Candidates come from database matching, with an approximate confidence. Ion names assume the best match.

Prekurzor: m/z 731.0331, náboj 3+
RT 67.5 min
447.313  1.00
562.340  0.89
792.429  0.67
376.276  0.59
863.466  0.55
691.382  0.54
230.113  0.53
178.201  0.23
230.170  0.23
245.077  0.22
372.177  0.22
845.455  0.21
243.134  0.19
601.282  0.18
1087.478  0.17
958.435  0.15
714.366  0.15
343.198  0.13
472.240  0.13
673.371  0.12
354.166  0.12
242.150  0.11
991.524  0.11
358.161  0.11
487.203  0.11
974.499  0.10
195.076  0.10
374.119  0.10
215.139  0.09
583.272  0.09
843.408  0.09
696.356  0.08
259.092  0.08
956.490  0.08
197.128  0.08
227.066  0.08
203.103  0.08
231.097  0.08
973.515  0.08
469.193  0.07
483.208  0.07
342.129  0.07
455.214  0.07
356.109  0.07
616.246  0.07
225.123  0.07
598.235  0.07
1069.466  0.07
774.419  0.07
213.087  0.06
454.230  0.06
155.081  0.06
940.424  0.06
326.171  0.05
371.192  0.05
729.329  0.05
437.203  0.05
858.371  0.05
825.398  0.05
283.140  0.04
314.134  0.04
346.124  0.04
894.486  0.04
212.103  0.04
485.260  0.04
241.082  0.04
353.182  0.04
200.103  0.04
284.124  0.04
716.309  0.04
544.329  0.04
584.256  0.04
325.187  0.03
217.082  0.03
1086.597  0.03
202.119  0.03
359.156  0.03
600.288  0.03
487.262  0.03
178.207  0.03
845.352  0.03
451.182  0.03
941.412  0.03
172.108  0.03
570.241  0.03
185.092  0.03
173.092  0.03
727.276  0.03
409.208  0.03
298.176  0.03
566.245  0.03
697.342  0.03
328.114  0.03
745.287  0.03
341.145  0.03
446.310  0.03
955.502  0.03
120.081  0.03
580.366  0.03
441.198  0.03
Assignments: 447.313 -> y_2, 562.340 -> y_3, 792.429 -> y_5, 376.276 -> y_1, 863.466 -> y_6, 691.382 -> y_4, 230.113 -> b_2, 230.170 -> whole tag, 245.077 -> int ED, 372.177 -> int LEE, 845.455 -> y_6-H2O, 243.134 -> int LE, 601.282 -> b_5, 1087.478 -> b_9, 958.435 -> b_8, 714.366 -> b_6, 343.198 -> b_3, 472.240 -> b_4, 673.371 -> y_4-H2O, 354.166 -> int LEE-H2O, 242.150 -> int QL, 991.524 -> y_7, 358.161 -> int LED, 487.203 -> int ELED, 974.499 -> y_7-NH3, 374.119 -> int EDE, 215.139 -> int LE-CO, 583.272 -> b_5-H2O, 843.408 -> b_7, 696.356 -> b_6-H2O, 259.092 -> int EE, 227.066 -> int ED-H2O, 203.103 -> int TE-CO, 231.097 -> int TE, 973.515 -> y_7-H2O, 455.214 -> b_4-NH3, 356.109 -> int EDE-H2O, 225.123 -> int LE-H2O, 1069.466 -> b_9-H2O, 774.419 -> y_5-H2O, 213.087 -> b_2-NH3, 454.230 -> b_4-H2O, 155.081 -> int AT-H2O, 940.424 -> b_8-H2O, 326.171 -> b_3-NH3, 371.192 -> int QLE, 825.398 -> b_7-H2O, 346.124 -> int TED, 212.103 -> b_2-H2O, 485.260 -> int LEEL, 241.082 -> int EE-H2O, 353.182 -> int QLE-H2O, 200.103 -> int QA, 544.329 -> y_3-H2O, 584.256 -> b_5-NH3, 325.187 -> b_3-H2O, 217.082 -> int ED-CO, 1086.597 -> y_8-H2O, 202.119 -> a_2, 487.262 -> y_7-H2O(2+), 941.412 -> b_8-NH3, 172.108 -> int QA-CO, 173.092 -> int AT, 697.342 -> b_6-NH3, 328.114 -> int TED-H2O
Peptide call: TQLEELEDELQATEDAK(tmt), very strong
PTMs: a TMT 6/10/11-plex tag on K17; Molecular formula: C89[13C]4H152N21[15N]O38; Precursor error: +1.5 ppm; Explained intensity: 85%; Bonds covered: 15 of 16; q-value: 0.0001; Observed mass: 2190.077 Da; Residues whose order the peaks leave open: T1-Q2

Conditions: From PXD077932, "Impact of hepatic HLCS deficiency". Taxonomy: Mus musculus. Recorded for this sample: run type: fraction series; material: liver; genotype: Hlcs floxed; time: 24 h fasted; tmt mix: eGFP-injected control and iCre-injected Hlcs liver knockout; fraction: 17. Proteolytic enzyme: trypsin. Fragment spectra were generated by HCD and measured on Orbitrap Fusion Lumos.